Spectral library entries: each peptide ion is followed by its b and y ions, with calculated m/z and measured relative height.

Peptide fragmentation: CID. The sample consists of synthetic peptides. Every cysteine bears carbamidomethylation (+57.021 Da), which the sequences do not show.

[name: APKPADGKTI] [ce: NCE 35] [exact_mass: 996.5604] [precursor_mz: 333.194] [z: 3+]
- 132.102 <1> "y1"
- 149.100 <1> "b3++"
- 169.097 <3> "b2"
- 197.626 <1> "b4++"
- 209.637 <1> "y4++"
- 233.145 <7> "b5++"
- 233.150 <7> "y2"
- 267.150 <14> "y5++"
- 290.658 <29> "b6++"
- 297.192 <1> "b3"
- 302.669 <1> "y6++"
- 319.169 <1> "b7++"
- 351.195 <6> "y7++"
- 361.245 <1> "y3"
- 383.216 <3> "b8++"
- 394.245 <1> "b4"
- 415.243 <37> "y8++"
- 418.266 <17> "y4"
- 433.740 <4> "b9++"
- 463.769 <100> "y9++"
- 465.282 <5> "b5"
- 533.293 <6> "y5"
- 580.309 <1> "b6"
- 604.330 <1> "y6"
- 637.330 <1> "b7"
- 701.383 <3> "y7"
- 765.425 <1> "b8"

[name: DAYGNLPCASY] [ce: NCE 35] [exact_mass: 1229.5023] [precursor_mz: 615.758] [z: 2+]
- 182.081 <3> "y1"
- 187.071 <1> "b2"
- 269.113 <1> "y2"
- 340.150 <1> "y3"
- 350.135 <2> "b3"
- 407.156 <3> "b4"
- 500.181 <7> "y4"
- 521.199 <4> "b5"
- 597.234 <100> "y5"
- 634.283 <19> "b6"
- 710.318 <10> "y6"
- 731.336 <2> "b7"
- 824.361 <3> "y7"
- 881.382 <2> "y8"
- 891.367 <2> "b8"
- 962.404 <2> "b9"
- 1044.446 <1> "y9"
- 1049.436 <4> "b10"

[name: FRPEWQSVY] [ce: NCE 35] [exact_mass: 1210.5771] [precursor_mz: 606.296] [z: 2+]
- 182.081 <3> "y1"
- 281.150 <3> "y2"
- 304.177 <9> "b2"
- 368.182 <2> "y3"
- 401.230 <1> "b3"
- 422.709 <1> "b6++"
- 466.225 <4> "b7++"
- 496.240 <3> "y4"
- 515.759 <100> "b8++"
- 530.272 <2> "b4"
- 532.762 <1> "y8++"
- 682.320 <2> "y5"
- 716.352 <5> "b5"
- 811.362 <1> "y6"
- 844.410 <9> "b6"
- 908.415 <13> "y7"
- 931.442 <7> "b7"
- 1030.510 <16> "b8"
- 1064.516 <1> "y8"

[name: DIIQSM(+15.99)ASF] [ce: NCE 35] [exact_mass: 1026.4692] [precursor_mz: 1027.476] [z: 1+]
- 324.155 <1> "y3"
- 342.202 <1> "b3"
- 470.261 <3> "b4"
- 471.191 <6> "y4"
- 557.293 <16> "b5"
- 558.223 <26> "y5"
- 686.281 <40> "y6"
- 704.328 <28> "b6"
- 775.365 <81> "b7"
- 799.365 <32> "y7"
- 862.398 <100> "b8"
- 912.450 <1> "y8"

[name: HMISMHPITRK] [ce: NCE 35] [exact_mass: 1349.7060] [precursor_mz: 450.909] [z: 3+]
- 147.113 <6> "y1"
- 152.111 <1> "y2++"
- 235.115 <2> "b4++"
- 259.176 <1> "y4++"
- 269.107 <22> "b2"
- 300.635 <2> "b5++"
- 303.214 <3> "y2"
- 307.703 <69> "y5++"
- 369.165 <100> "b6++"
- 376.232 <8> "y6++"
- 382.191 <9> "b3"
- 404.262 <21> "y3"
- 417.691 <16> "b7++"
- 441.753 <41> "y7++"
- 469.223 <9> "b4"
- 474.233 <5> "b8++"
- 485.269 <8> "y8++"
- 517.346 <15> "y4"
- 541.811 <66> "y9++"
- 600.263 <36> "b5"
- 602.808 <19> "b10++"
- 607.331 <52> "y10++"
- 614.398 <93> "y5"
- 737.322 <29> "b6"
- 751.457 <2> "y6"
- 834.375 <1> "b7"
- 882.498 <1> "y7"
- 947.459 <1> "b8"
- 969.530 <1> "y8"

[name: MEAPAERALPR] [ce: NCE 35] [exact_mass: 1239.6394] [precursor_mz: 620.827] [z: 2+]
- 175.119 <1> "y1"
- 261.090 <3> "b2"
- 272.172 <3> "y2"
- 306.701 <4> "y5++"
- 332.127 <2> "b3"
- 371.222 <1> "y6++"
- 385.256 <1> "y3"
- 393.184 <1> "b7++"
- 406.741 <1> "y7++"
- 429.180 <1> "b4"
- 455.267 <5> "y8++"
- 456.293 <4> "y4"
- 485.245 <1> "b9++"
- 490.785 <100> "y9++"
- 500.217 <1> "b5"
- 555.307 <4> "y10++"
- 612.394 <9> "y5"
- 629.260 <1> "b6"
- 741.437 <1> "y6"
- 785.361 <1> "b7"
- 812.474 <1> "y7"
- 856.398 <1> "b8"
- 909.526 <2> "y8"
- 969.482 <6> "b9"
- 980.564 <1> "y9"
- 1066.535 <2> "b10"
- 1109.606 <1> "y10"

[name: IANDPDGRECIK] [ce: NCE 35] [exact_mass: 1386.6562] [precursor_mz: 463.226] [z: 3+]
- 130.602 <1> "y2++"
- 147.113 <1> "y1"
- 185.128 <24> "b2"
- 260.197 <1> "y2"
- 275.139 <1> "y4++"
- 299.171 <3> "b3"
- 414.198 <30> "b4"
- 420.204 <1> "b8++"
- 420.228 <1> "y3"
- 439.213 <1> "y7++"
- 484.725 <1> "b9++"
- 511.251 <1> "b5"
- 549.270 <1> "y4"
- 564.741 <1> "b10++"
- 626.278 <21> "b6"
- 637.793 <100> "y11++"
- 683.299 <1> "b7"
- 705.371 <1> "y5"
- 762.393 <1> "y6"
- 839.401 <1> "b8"
- 877.420 <1> "y7"
- 968.443 <1> "b9"
- 974.472 <1> "y8"
- 1128.474 <1> "b10"

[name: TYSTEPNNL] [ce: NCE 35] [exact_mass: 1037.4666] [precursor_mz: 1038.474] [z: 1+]
- 352.150 <1> "b3"
- 360.188 <1> "y3"
- 453.198 <1> "b4"
- 457.241 <100> "y4"
- 582.241 <4> "b5"
- 586.283 <4> "y5"
- 679.293 <1> "b6"
- 687.331 <6> "y6"
- 774.363 <17> "y7"
- 793.336 <3> "b7"
- 907.379 <9> "b8"
- 937.426 <1> "y8"

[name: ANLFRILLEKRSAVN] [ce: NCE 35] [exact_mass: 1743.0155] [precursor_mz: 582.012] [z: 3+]
- 186.087 <5> "b2"
- 232.129 <1> "y2"
- 299.171 <3> "b3"
- 301.674 <1> "b5++"
- 303.166 <1> "y3"
- 337.701 <9> "y6++"
- 358.216 <2> "b6++"
- 390.198 <1> "y4"
- 402.222 <3> "y7++"
- 414.758 <4> "b7++"
- 446.240 <1> "b4"
- 458.764 <3> "y8++"
- 471.300 <3> "b8++"
- 515.306 <2> "y9++"
- 535.821 <2> "b9++"
- 546.299 <7> "y5"
- 602.341 <4> "b5"
- 649.899 <3> "y11++"
- 674.394 <8> "y6"
- 677.919 <6> "b11++"
- 715.425 <43> "b6"
- 721.436 <1> "b12++"
- 723.433 <14> "y12++"
- 756.954 <11> "b13++"
- 779.975 <29> "y13++"
- 803.437 <10> "y7"
- 806.488 <100> "b14++"
- 828.509 <21> "b7"
- 836.996 <5> "y14++"
- 916.521 <9> "y8"
- 941.593 <5> "b8"
- 1029.605 <1> "y9"
- 1070.636 <11> "b9"
- 1142.689 <1> "y10"
- 1198.731 <1> "b10"

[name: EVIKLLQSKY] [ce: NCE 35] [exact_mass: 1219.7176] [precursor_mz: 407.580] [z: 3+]
- 182.081 <10> "y1"
- 199.108 <1> "y3++"
- 229.118 <1> "b2"
- 263.137 <17> "y4++"
- 292.194 <1> "b5++"
- 310.176 <2> "y2"
- 319.679 <6> "y5++"
- 342.202 <1> "b3"
- 376.221 <10> "y6++"
- 397.208 <24> "y3"
- 440.269 <93> "y7++"
- 456.282 <1> "b8++"
- 496.811 <34> "y8++"
- 520.329 <1> "b9++"
- 525.267 <100> "y4"
- 546.345 <1> "y9++"
- 638.351 <1> "y5"
- 696.465 <1> "b6"
- 751.435 <1> "y6"
- 911.556 <1> "b8"